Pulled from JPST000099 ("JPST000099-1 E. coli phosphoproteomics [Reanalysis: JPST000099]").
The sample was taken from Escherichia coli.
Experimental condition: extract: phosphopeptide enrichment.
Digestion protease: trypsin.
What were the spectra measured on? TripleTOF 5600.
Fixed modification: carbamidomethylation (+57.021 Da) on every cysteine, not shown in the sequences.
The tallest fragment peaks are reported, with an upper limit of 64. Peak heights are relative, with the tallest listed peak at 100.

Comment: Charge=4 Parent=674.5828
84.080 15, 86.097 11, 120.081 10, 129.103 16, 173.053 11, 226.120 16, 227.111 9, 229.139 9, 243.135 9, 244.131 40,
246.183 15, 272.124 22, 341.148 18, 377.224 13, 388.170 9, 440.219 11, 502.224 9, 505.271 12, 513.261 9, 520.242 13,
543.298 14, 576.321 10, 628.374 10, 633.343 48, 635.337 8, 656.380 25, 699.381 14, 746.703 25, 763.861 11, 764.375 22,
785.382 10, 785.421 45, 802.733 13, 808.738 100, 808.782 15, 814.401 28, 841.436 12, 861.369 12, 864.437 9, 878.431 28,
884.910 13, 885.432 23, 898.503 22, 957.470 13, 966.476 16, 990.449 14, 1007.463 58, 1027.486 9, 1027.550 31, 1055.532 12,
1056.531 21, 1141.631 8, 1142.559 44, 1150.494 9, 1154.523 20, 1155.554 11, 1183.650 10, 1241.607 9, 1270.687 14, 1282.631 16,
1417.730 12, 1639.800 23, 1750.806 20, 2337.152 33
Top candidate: DGVSVAREIELEDKFENMGAQMVK
Posterior probability: 0.99
Mods: none
Molecular formula: C114H187N31O40S2
Bonds covered: 18 of 23
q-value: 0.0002
Species: Escherichia coli
Precursor neutral mass: 2694.302 Da
Order not fixed by the main ion series: D1-G2, A6-E8, E12-D13, V23-K24
Ions assigned: 808.738 -> y21+++ | 1007.463 -> y9 | 633.343 -> y6 | 244.131 -> a3 | 2337.152 -> y20 | 814.401 -> b8 | 878.431 -> y8 | 746.703 -> y19+++ | 1639.800 -> y14 | 764.375 -> y7 | 272.124 -> b3 | 1056.531 -> b10 | 1154.523 -> y10 | 1750.806 -> y15-H2O | 341.148 -> b4-H2O | 129.103 -> y1-H2O | 966.476 -> b17++ | 1282.631 -> y11 | 84.080 -> imm(K-NH3) | 246.183 -> y2 | 990.449 -> y9-NH3 | 377.224 -> y3 | 520.242 -> int. EDKF | 884.910 -> y15++ | 957.470 -> b17-H2O++ | 505.271 -> y4 | 86.097 -> imm(L/I) | 173.053 -> b2 | 440.219 -> b5-H2O | 763.861 -> y13++ | 576.321 -> y5 | 120.081 -> imm(F) | 243.135 -> int. EI